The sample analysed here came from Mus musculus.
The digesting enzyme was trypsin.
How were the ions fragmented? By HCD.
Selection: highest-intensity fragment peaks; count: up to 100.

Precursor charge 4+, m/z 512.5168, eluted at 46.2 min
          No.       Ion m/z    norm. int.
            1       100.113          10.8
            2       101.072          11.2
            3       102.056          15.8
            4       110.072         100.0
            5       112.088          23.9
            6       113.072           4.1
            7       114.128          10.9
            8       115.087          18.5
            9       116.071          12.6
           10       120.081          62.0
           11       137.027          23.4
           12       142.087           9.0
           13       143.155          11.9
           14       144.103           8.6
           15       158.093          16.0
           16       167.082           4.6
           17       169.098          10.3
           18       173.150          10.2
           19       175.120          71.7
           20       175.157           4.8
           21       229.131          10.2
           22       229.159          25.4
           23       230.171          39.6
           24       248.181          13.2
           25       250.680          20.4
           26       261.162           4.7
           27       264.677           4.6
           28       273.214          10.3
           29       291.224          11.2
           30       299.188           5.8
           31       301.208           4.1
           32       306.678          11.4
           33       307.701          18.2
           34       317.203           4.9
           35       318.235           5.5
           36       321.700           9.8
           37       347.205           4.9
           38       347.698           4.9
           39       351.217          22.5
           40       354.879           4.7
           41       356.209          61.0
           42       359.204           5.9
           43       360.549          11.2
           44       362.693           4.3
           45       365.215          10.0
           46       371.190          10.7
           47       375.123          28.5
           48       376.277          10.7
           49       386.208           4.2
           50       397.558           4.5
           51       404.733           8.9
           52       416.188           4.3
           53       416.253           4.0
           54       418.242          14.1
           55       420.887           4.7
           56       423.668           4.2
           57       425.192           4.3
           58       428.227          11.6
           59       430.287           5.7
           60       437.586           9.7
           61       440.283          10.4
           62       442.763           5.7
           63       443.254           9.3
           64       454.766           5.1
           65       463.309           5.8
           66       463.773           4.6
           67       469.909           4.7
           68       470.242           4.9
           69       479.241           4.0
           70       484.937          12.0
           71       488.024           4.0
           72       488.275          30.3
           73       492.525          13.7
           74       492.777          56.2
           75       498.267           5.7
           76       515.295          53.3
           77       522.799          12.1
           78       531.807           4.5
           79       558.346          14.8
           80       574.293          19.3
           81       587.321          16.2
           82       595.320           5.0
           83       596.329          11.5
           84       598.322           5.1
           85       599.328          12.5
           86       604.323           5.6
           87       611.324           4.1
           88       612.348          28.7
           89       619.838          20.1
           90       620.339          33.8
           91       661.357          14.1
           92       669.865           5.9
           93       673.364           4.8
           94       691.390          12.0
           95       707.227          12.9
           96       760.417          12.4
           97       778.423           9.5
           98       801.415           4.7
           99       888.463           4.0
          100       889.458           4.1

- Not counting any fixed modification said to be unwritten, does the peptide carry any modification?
  Yes, it has a TMT 6/10/11-plex tag on the N-terminus and phosphorylation on S5.

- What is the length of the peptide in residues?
  It contains 16 residues.

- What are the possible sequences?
  * [TMT6plex]-ARANS[Phospho]PPREFPPATAR: 99%

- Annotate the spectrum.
  y1 at 175.12; y3 at 347.21; y4 at 418.24; y5 at 515.30; y6 at 612.35; y6²⁺ at 306.68; y8 at 888.46; y11²⁺ at 619.84; b1 at 301.21; b2²⁺ at 229.16; b3²⁺ at 264.68; b4²⁺ at 321.70; b10³⁺ at 479.24; y1-NH3 at 158.09; y2-NH3 at 229.13; y5-NH3 at 498.27; y6-NH3 at 595.32; y11-NH3²⁺ at 611.32; b2-NH3 at 440.28; b5-H3PO4²⁺ at 356.21; b6-H3PO4²⁺ at 404.73; a1 at 273.21; parent-H3PO4⁴⁺ at 488.02; int. PPR at 351.22; immonium E at 102.06; immonium R-NH3 at 112.09; immonium F at 120.08; whole tag at 230.17

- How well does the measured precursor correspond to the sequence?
  The expected m/z is 512.5164, making the error +0.9 ppm.

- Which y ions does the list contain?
  y1, y3, y4, y5, y6, y8 and y11.

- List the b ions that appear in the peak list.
  b1, b2, b3, b4 and b10.